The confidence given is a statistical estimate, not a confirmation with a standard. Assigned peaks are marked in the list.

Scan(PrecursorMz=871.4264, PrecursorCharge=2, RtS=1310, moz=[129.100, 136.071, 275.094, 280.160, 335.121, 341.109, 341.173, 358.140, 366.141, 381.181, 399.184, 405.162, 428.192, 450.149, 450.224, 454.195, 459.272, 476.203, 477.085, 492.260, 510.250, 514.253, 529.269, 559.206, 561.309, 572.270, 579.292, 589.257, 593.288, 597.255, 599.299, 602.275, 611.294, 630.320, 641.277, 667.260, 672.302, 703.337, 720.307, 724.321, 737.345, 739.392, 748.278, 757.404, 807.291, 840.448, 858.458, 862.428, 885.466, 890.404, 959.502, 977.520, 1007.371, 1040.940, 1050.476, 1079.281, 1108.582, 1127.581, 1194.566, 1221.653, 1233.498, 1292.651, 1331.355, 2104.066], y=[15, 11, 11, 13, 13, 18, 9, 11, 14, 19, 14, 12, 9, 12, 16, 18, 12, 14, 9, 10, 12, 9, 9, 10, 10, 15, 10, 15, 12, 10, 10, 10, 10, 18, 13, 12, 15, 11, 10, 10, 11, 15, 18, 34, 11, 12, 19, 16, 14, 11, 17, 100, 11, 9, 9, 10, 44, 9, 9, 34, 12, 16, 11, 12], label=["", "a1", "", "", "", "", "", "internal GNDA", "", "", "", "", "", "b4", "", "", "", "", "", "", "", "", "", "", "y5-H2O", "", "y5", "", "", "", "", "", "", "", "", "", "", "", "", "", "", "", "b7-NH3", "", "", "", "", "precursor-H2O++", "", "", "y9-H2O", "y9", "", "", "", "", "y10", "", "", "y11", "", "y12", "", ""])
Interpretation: YGNDALMPSLTETKTT
Certainty: 0.90
Formula: C74H120N18O28S | Matched intensity: 31% | Protein's organism: Homo sapiens | Stretches of unproven order: Y1-D4, P8-T11, E12-T16

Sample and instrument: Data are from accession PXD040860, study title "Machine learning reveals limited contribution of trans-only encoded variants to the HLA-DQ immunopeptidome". Species sampled: Homo sapiens. HLA-DQ-bound peptides were purified with an HLA-DQ-specific antibody from 16 HLA-homozygous B lymphoblastoid cell lines covering 14 frequent HLA-DQ molecules. The data were used to train and evaluate a peptide presentation predictor and to test whether trans-only HLA-DQ alpha/beta variants contribute to the HLA-DQ immunopeptidome. Each cell line's eluate was fractionated by reversed-phase HPLC, and each fraction was run separately. Conditions of this sample: run type: fraction series; strain: IHW09031; material: HLA-homozygous B lymphoblastoid cells; medium: RPMI with 15% fetal bovine serum and sodium pyruvate; extract: HLA-DQ-bound peptides (SPVL3 antibody affinity eluate); fraction: RP-HPLC fraction 20. Digestion protocol: none (no protease). The instrument was TripleTOF 5600.